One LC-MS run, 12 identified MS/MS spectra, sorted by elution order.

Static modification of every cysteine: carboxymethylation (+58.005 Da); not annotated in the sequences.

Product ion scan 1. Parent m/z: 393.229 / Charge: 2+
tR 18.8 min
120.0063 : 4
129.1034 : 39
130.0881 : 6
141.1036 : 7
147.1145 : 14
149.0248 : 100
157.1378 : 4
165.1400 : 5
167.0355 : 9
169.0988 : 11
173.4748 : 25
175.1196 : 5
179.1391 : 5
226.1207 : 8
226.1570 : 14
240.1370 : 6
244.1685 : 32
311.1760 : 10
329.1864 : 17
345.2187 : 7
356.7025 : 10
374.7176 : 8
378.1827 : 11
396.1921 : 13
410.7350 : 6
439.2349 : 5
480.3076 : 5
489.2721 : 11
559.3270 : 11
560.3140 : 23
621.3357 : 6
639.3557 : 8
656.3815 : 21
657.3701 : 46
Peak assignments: [(147.1145, "y1 +K"), (244.1685, "y2 +P"), (345.2187, "y3 +T"), (489.2721, "y5 +GS"), (560.3140, "y6 +A"), (657.3701, "y7 +P"), (329.1864, "y7 2+"), (226.1570, "b2 +KP"), (639.3557, "b7"), (129.1034, "y1-H2O"), (130.0881, "y1-NH3"), (169.0988, "b4-NH3 2+"), (621.3357, "b7-H2O"), (311.1760, "b7-H2O 2+"), (226.1207, "int(PAG)")]
Leading candidate: KPAGSTPK
Confidence in the match: 99%
Alternatives: none
Monoisotopic mass: 784.4443 Da
Matched intensity: 50%
Bonds covered: 6 of 7
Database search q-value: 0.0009

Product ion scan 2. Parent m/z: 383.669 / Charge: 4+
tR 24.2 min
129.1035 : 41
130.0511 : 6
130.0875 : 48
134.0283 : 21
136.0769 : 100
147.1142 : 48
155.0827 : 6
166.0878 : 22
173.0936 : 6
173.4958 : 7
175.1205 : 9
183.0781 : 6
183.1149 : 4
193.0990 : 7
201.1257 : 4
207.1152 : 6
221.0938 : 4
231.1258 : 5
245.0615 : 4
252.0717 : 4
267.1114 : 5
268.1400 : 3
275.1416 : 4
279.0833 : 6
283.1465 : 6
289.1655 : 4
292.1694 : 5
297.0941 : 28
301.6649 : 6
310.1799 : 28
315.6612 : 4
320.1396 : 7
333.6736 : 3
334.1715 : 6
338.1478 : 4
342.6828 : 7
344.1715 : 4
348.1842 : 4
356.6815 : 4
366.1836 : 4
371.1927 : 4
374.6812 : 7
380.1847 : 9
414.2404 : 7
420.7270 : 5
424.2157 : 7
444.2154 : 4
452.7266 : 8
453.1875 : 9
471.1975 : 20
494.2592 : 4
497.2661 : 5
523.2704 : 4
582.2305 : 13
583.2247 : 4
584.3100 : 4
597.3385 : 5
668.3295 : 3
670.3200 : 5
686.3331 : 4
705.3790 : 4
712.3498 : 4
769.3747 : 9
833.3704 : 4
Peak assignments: [(147.1142, "y1 +K"), (310.1799, "y2 +Y"), (471.1975, "y3 +C"), (712.3498, "b6"), (356.6815, "b6 2+"), (129.1035, "y1-H2O"), (130.0875, "y1-NH3"), (292.1694, "y2-H2O"), (453.1875, "y3-H2O"), (582.2305, "y4-H2O"), (583.2247, "y4-NH3"), (183.1149, "b2-CH4SO"), (494.2592, "b4-H2O"), (193.0990, "int(YG-CO)"), (221.0938, "int(YG)"), (267.1114, "int(HE)"), (320.1396, "int(HEA-H2O)"), (338.1478, "int(HEA)"), (136.0769, "Imm-Y")]
Leading candidate: VM(ox)KHEAYGECYK
Confidence in the match: 90%
Alternatives: none
Monoisotopic mass: 1530.6483 Da
Matched intensity: 55%
Bonds covered: 4 of 11
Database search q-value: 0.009

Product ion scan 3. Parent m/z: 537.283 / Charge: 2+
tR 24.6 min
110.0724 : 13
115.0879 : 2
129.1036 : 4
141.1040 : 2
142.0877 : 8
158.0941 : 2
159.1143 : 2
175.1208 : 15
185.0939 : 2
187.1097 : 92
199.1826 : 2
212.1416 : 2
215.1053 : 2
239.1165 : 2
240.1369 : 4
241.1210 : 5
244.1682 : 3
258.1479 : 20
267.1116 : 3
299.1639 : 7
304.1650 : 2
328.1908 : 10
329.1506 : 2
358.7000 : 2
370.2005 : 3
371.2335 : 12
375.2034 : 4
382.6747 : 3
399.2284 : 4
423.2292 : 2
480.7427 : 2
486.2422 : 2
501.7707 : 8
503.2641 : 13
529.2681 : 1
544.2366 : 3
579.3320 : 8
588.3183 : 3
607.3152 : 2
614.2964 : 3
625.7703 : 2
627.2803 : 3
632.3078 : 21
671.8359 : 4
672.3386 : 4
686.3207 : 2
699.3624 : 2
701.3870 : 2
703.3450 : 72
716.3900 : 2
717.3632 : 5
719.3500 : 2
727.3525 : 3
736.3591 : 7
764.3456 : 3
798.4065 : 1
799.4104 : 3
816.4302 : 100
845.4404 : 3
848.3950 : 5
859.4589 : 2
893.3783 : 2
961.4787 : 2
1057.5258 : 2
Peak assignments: [(175.1208, "y1 +R"), (304.1650, "y2 +E"), (375.2034, "y3 +A"), (503.2641, "y4 +Q"), (717.3632, "y6 +DV"), (816.4302, "y7 +V"), (480.7427, "y9 2+ +GS"), (258.1479, "b3 +LGS"), (158.0941, "y1-NH3"), (799.4104, "y7-NH3"), (240.1369, "b3-H2O"), (329.1506, "int(QAE)")]
Leading candidate: LGSVDVQAER
Confidence in the match: 99%
Alternatives: none
Monoisotopic mass: 1072.5513 Da
Matched intensity: 32%
Bonds covered: 7 of 9
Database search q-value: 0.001

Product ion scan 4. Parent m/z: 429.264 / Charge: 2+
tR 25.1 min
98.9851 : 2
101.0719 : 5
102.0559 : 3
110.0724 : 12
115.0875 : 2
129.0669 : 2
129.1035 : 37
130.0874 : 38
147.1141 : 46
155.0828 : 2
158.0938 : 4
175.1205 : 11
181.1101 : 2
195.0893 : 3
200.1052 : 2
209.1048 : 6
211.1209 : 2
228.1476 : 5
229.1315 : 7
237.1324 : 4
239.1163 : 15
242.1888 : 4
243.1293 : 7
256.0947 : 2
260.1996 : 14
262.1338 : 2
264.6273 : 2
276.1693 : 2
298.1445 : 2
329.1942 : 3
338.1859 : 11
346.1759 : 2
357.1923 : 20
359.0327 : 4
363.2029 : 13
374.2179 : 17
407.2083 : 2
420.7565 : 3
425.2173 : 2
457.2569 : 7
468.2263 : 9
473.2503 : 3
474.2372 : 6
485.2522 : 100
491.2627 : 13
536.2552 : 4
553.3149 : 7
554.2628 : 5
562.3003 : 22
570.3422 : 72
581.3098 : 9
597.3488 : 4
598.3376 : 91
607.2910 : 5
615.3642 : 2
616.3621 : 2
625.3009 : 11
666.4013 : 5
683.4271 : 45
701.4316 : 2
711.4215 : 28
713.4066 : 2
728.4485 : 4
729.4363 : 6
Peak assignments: [(147.1141, "y1 +K"), (260.1996, "y2 +L"), (701.4316, "y6"), (228.1476, "b2 +RA"), (357.1923, "b3 +E"), (485.2522, "b4 +Q"), (243.1293, "b4 2+"), (598.3376, "b5 +L"), (711.4215, "b6 +L"), (129.1035, "y1-H2O"), (130.0874, "y1-NH3"), (242.1888, "y2-H2O"), (211.1209, "b2-NH3"), (468.2263, "b4-NH3"), (581.3098, "b5-NH3"), (329.1942, "a3"), (457.2569, "a4"), (570.3422, "a5"), (683.4271, "a6"), (420.7565, "p-NH3 2+"), (101.0719, "Imm-Q"), (102.0559, "Imm-E")]
Leading candidate: RAEQLLK
Confidence in the match: 99%
Alternatives: none
Monoisotopic mass: 856.5131 Da
Matched intensity: 70%
Bonds covered: 6 of 6
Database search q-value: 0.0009
Probable second peptide in the scan: THVSEAVAQSTR, charge 3, m/z 429.22; its peaks: y1 175.1205, b2 239.1163, y2 276.1693, b3 338.1859, y3 363.2029, b4 425.2173, y4 491.2627, b5 554.2628, y5 562.3003, b6 625.3009

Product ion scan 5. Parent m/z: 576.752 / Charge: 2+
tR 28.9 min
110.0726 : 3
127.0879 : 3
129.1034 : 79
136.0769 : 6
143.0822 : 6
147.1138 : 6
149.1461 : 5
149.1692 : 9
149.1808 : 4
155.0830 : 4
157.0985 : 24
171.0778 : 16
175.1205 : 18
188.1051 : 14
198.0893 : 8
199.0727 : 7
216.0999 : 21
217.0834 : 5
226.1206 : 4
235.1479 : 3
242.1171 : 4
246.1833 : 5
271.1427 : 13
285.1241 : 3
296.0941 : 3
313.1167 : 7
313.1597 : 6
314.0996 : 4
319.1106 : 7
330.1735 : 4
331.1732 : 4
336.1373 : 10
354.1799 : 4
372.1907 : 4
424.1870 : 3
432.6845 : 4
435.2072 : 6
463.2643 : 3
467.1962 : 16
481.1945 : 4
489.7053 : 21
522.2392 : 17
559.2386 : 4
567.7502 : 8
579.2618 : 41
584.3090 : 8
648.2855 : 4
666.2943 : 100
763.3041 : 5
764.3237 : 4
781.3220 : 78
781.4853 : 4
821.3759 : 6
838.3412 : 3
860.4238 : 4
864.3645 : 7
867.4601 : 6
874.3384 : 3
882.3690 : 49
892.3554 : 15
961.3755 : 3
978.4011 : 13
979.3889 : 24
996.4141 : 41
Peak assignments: [(175.1205, "y1 +R"), (336.1373, "y2 +C"), (435.2072, "y3 +V"), (522.2392, "y4 +S"), (579.2618, "y5 +G"), (666.2943, "y6 +S"), (781.3220, "y7 +D"), (882.3690, "y8 +T"), (996.4141, "y9 +N"), (157.0985, "b2 +GV"), (271.1427, "b3 +N"), (372.1907, "b4 +T"), (978.4011, "b10"), (319.1106, "y2-NH3"), (648.2855, "y6-H2O"), (763.3041, "y7-H2O"), (864.3645, "y8-H2O"), (432.6845, "y8-H2O 2+"), (979.3889, "y9-NH3"), (489.7053, "y9-H2O 2+"), (354.1799, "b4-H2O"), (129.1034, "a2"), (567.7502, "p-H2O 2+"), (188.1051, "int(NT-CO)"), (198.0893, "int(NT-H2O)"), (199.0727, "int(TD-H2O)"), (216.0999, "int(NT)"), (217.0834, "int(TD)")]
Leading candidate: GVNTDSGSVCR
Confidence in the match: 99%
Alternatives: none
Monoisotopic mass: 1151.4877 Da
Matched intensity: 76%
Bonds covered: 9 of 10
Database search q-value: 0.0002

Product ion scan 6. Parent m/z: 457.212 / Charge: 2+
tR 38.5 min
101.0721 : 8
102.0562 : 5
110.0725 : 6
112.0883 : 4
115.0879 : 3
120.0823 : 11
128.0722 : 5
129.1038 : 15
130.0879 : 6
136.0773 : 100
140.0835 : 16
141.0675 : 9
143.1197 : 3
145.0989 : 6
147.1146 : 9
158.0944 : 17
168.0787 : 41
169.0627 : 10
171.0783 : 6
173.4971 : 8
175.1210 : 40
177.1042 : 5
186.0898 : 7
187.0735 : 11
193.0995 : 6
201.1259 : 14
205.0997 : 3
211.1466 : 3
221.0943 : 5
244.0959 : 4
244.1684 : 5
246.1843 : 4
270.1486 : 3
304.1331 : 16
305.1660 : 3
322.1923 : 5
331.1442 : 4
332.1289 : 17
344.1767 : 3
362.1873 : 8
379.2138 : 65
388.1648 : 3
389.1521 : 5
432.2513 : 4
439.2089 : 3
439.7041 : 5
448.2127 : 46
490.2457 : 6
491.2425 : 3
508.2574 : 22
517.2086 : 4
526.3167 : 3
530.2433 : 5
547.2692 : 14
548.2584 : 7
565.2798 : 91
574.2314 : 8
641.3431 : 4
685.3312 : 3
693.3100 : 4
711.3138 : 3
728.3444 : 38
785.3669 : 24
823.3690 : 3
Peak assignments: [(175.1210, "y1 +R"), (322.1923, "y2 +F"), (379.2138, "y3 +G"), (508.2574, "y4 +E"), (565.2798, "y5 +G"), (728.3444, "y6 +Y"), (785.3669, "y7 +G"), (186.0898, "b2 +QG"), (305.1660, "y2-NH3"), (362.1873, "y3-NH3"), (490.2457, "y4-H2O"), (547.2692, "y5-H2O"), (548.2584, "y5-NH3"), (711.3138, "y6-NH3"), (168.0787, "b2-H2O"), (169.0627, "b2-NH3"), (331.1442, "b3-H2O"), (332.1289, "b3-NH3"), (388.1648, "b4-H2O"), (389.1521, "b4-NH3"), (517.2086, "b5-H2O"), (574.2314, "b6-H2O"), (101.0721, "a1"), (158.0944, "a2"), (448.2127, "p-H2O 2+"), (177.1042, "int(GF-CO)"), (187.0735, "int(GE)"), (193.0995, "int(GY-CO)"), (205.0997, "int(GF)"), (221.0943, "int(GY)"), (244.0959, "int(GEG)"), (102.0562, "Imm-E"), (112.0883, "Imm-R-NH3"), (120.0823, "Imm-F"), (136.0773, "Imm-Y")]
Leading candidate: QGYGEGFR
Confidence in the match: 99%
Alternatives: none
Monoisotopic mass: 912.4090 Da
Matched intensity: 79%
Bonds covered: 7 of 7
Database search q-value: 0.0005

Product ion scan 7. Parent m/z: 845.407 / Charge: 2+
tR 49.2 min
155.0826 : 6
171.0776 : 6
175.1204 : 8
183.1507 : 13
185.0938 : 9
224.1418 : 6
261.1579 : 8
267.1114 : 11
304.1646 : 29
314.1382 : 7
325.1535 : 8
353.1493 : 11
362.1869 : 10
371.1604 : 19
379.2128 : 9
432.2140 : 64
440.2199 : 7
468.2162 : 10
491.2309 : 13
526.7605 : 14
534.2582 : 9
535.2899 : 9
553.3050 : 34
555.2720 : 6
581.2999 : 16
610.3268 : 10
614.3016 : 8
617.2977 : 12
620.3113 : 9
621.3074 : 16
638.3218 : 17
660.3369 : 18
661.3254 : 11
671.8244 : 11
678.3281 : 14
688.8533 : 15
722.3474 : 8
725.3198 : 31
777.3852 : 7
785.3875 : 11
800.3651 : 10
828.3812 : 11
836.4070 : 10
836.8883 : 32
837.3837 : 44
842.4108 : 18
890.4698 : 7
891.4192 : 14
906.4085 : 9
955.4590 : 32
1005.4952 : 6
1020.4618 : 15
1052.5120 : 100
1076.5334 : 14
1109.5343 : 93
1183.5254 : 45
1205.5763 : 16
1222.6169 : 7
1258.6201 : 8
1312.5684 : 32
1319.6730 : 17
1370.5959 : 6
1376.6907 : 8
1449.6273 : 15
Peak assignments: [(261.1579, "y2 +NK"), (534.2582, "y5 +TGD"), (777.3852, "y8 +SGV"), (890.4698, "y9 +L"), (1005.4952, "y10 +D"), (1076.5334, "y11 +A"), (1205.5763, "y12 +E"), (671.8244, "y13 2+ +H"), (722.3474, "y14 2+ +T"), (614.3016, "b5"), (800.3651, "b7 +AD"), (620.3113, "b12-H2O 2+"), (836.4070, "p-H2O 2+")]
Leading candidate: VFTHEADLSGVTGDNK
Confidence in the match: 90%
Alternatives: none
Monoisotopic mass: 1688.8006 Da
Matched intensity: 11%
Bonds covered: 9 of 15
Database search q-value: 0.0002

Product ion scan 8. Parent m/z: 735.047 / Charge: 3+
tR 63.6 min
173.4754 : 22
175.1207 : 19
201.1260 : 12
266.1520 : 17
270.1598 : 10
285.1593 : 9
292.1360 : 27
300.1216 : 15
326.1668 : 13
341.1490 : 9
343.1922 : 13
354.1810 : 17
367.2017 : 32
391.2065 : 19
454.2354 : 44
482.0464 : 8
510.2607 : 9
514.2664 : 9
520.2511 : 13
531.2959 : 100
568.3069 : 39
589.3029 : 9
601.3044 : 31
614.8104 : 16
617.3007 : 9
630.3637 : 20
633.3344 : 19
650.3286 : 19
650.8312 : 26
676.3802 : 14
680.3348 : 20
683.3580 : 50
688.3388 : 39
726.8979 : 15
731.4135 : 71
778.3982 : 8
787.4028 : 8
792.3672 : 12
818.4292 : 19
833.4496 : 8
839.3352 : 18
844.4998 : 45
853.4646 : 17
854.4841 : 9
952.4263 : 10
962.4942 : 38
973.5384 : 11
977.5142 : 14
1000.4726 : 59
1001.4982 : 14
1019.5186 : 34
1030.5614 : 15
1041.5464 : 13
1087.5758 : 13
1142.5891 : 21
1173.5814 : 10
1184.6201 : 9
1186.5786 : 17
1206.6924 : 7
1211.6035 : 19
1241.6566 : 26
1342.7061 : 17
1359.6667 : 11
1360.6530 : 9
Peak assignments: [(175.1207, "y1 +R"), (531.2959, "y5"), (266.1520, "y5 2+"), (630.3637, "y6 +V"), (731.4135, "y7 +T"), (844.4998, "y8 +L"), (973.5384, "y9 +E"), (1030.5614, "y10 +G"), (1087.5758, "y11 +G"), (1184.6201, "y12 +P"), (1241.6566, "y13 +G"), (818.4292, "y17 2+"), (343.1922, "b2 +WR"), (568.3069, "b4 +PQ"), (833.4496, "b7 +PPA"), (962.4942, "b8 +E"), (1019.5186, "b9 +G"), (510.2607, "b9 2+"), (1173.5814, "b11 +PG"), (1359.6667, "b13 +GE"), (680.3348, "b13 2+"), (787.4028, "b15 2+ +LT"), (514.2664, "y5-NH3"), (326.1668, "b2-NH3"), (1001.4982, "b9-H2O"), (778.3982, "b15-H2O 2+"), (201.1260, "int(TV)"), (341.1490, "int(EGPG)"), (454.2354, "int(PGGEL)")]
Leading candidate: WRPQPPAEGPGGELTVPGTTR
Confidence in the match: 99%
Alternatives: none
Monoisotopic mass: 2202.1182 Da
Matched intensity: 50%
Bonds covered: 13 of 20
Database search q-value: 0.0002

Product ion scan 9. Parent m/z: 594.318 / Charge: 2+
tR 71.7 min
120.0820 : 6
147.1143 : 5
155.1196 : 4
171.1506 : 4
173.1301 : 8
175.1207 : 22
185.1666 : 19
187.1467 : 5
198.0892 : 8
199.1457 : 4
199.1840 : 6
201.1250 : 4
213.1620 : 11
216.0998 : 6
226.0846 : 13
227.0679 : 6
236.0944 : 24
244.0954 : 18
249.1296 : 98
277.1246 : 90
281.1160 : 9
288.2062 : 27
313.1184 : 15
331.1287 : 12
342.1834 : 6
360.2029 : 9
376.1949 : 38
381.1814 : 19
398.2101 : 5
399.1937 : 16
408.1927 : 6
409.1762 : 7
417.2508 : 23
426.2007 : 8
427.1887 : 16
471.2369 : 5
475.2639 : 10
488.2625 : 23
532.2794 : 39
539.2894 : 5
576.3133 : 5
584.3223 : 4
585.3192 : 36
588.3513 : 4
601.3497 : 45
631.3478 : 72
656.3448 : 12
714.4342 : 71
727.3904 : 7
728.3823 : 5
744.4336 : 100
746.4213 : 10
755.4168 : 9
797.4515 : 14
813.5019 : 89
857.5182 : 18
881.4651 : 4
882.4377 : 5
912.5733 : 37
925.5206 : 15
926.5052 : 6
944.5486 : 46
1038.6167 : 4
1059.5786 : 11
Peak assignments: [(175.1207, "y1 +R"), (288.2062, "y2 +L"), (417.2508, "y3 +E"), (532.2794, "y4 +D"), (631.3478, "y5 +V"), (744.4336, "y6 +L"), (857.5182, "y7 +I"), (944.5486, "y8 +S"), (1059.5786, "y9 +D"), (244.0954, "b2 +QD"), (331.1287, "b3 +S"), (226.0846, "b2-H2O"), (227.0679, "b2-NH3"), (313.1184, "b3-H2O"), (426.2007, "b4-H2O"), (427.1887, "b4-NH3"), (539.2894, "b5-H2O"), (882.4377, "b8-H2O"), (216.0998, "a2"), (585.3192, "p-H2O 2+")]
Leading candidate: QDSILVDELR
Confidence in the match: 99%
Alternatives: none
Monoisotopic mass: 1186.6194 Da
Matched intensity: 39%
Bonds covered: 9 of 9
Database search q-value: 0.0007

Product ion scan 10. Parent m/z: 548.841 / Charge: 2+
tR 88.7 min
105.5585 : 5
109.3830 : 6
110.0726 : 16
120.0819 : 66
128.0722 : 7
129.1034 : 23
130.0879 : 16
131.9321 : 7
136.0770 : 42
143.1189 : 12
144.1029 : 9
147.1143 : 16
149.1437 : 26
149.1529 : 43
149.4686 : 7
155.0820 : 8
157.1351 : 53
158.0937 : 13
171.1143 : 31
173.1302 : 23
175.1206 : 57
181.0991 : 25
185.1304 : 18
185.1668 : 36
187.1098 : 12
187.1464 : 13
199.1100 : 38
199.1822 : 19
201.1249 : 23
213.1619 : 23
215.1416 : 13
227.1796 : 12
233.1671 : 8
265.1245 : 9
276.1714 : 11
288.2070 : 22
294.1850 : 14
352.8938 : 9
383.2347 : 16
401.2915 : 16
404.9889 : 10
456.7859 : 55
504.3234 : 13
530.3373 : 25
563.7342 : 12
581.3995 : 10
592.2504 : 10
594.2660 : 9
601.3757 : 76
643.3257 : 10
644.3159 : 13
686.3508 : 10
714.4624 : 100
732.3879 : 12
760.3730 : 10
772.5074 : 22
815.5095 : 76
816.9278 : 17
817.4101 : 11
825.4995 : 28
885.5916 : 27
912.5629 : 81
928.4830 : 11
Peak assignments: [(175.1206, "y1 +R"), (288.2070, "y2 +I"), (401.2915, "y3 +I"), (530.3373, "y4 +E"), (601.3757, "y5 +A"), (714.4624, "y6 +L"), (815.5095, "y7 +T"), (912.5629, "y8 +P"), (456.7859, "y8 2+"), (185.1304, "b2 +AL"), (383.2347, "b4 +PT"), (158.0937, "y1-NH3"), (504.3234, "y9-H2O 2+"), (157.1351, "a2"), (171.1143, "int(PT-CO)"), (181.0991, "int(PT-H2O)"), (187.1464, "int(TL-CO)"), (199.1100, "int(PT)"), (199.1822, "int(II-CO)"), (215.1416, "int(TL)"), (227.1796, "int(II)")]
Leading candidate: ALPTLAEIIR
Confidence in the match: 99%
Alternatives: none
Monoisotopic mass: 1095.6652 Da
Matched intensity: 52%
Bonds covered: 8 of 9
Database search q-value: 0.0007

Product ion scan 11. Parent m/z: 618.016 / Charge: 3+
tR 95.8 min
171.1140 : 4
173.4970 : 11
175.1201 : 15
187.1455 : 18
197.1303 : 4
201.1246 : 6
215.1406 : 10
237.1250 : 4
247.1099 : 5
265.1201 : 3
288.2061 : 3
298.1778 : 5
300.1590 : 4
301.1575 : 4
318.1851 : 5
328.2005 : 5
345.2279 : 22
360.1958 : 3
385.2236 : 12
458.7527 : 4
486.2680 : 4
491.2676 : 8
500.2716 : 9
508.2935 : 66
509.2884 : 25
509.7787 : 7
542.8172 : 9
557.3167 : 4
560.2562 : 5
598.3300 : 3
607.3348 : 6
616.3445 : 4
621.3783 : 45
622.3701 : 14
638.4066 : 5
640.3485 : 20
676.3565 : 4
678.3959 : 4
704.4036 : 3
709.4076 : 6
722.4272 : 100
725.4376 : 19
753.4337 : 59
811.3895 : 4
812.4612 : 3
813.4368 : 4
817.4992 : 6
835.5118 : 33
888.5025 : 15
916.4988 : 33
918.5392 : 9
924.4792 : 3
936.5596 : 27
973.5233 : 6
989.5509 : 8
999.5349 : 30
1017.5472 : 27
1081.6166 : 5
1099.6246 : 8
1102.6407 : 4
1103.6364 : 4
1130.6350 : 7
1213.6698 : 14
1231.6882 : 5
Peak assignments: [(175.1201, "y1 +R"), (288.2061, "y2 +L"), (345.2279, "y3 +G"), (508.2935, "y4 +Y"), (621.3783, "y5 +L"), (722.4272, "y6 +T"), (835.5118, "y7 +L"), (936.5596, "y8 +T"), (1099.6246, "y9 +Y"), (385.2236, "b3 +DLR"), (640.3485, "b6 +PGT"), (753.4337, "b7 +L"), (916.4988, "b8 +Y"), (458.7527, "b8 2+"), (1017.5472, "b9 +T"), (1130.6350, "b10 +L"), (1231.6882, "b11 +T"), (616.3445, "b11 2+"), (328.2005, "y3-NH3"), (491.2676, "y4-NH3"), (817.4992, "y7-H2O"), (1081.6166, "y9-H2O"), (999.5349, "b9-H2O"), (500.2716, "b9-H2O 2+"), (1213.6698, "b11-H2O"), (607.3348, "b11-H2O 2+"), (201.1246, "a2"), (725.4376, "a7"), (888.5025, "a8"), (989.5509, "a9"), (1102.6407, "a10"), (171.1140, "int(GL)"), (187.1455, "int(TL-CO)"), (197.1303, "int(TL-H2O)"), (215.1406, "int(TL)"), (237.1250, "int(YT-CO)"), (247.1099, "int(YT-H2O)"), (265.1201, "int(YT)"), (1103.6364, "a10 iso1")]
Leading candidate: DLRPGTLYTLTLYGLR
Confidence in the match: 99%
Alternatives: none
Monoisotopic mass: 1851.0254 Da
Matched intensity: 81%
Bonds covered: 11 of 15
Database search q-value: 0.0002

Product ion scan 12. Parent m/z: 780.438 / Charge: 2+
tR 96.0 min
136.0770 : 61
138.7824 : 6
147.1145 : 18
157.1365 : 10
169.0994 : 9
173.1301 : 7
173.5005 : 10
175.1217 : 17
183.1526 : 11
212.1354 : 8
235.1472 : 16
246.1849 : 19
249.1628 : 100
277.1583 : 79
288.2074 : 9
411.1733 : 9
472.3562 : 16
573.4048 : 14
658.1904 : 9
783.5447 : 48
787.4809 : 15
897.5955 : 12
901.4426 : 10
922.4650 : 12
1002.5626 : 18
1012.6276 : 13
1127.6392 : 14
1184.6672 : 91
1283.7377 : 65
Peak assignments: [(147.1145, "y1 +K"), (246.1849, "y2 +V"), (472.3562, "y4 +LI"), (573.4048, "y5 +T"), (783.5447, "y7 +PL"), (897.5955, "y8 +N"), (1127.6392, "y10 +DD"), (1184.6672, "y11 +G"), (1283.7377, "y12 +V"), (277.1583, "b2 +IY"), (249.1628, "a2"), (136.0770, "Imm-Y")]
Leading candidate: IYVGDDNPLTLIVK
Confidence in the match: 99%
Alternatives: none
Monoisotopic mass: 1558.8607 Da
Matched intensity: 74%
Bonds covered: 9 of 13
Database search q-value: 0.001

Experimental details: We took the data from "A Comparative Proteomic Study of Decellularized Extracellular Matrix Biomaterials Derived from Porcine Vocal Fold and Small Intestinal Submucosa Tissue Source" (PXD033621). Material from Sus scrofa was analysed. Conditions of this sample: material: small intestinal submucosa; treatment: decellularized (commercial). The sample was digested using trypsin. Run on Orbitrap Fusion.